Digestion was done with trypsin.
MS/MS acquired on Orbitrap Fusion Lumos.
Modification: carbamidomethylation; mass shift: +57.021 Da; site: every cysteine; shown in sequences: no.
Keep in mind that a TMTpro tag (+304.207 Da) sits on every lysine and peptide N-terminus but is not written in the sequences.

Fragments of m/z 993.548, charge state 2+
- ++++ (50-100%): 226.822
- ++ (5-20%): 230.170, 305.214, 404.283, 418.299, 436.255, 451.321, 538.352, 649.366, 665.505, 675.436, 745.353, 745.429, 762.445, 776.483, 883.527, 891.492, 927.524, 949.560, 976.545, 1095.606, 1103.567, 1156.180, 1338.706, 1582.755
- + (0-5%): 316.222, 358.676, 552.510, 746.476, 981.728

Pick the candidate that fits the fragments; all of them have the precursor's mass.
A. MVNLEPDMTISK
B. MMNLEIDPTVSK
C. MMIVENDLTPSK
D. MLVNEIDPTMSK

Answer: A

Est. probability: 99%
Fragment annotation: 451.321: y1+ +K, 538.352: y2+ +S, 883.527: y5+ +MTI, 1095.606: y7+ +PD, 436.255: b1+ +M, 649.366: b3+ +VN, 762.445: b4+ +L, 891.492: b5+ +E, 1103.567: b7+ +PD, 745.429: b4-NH3+, 305.214: intact tag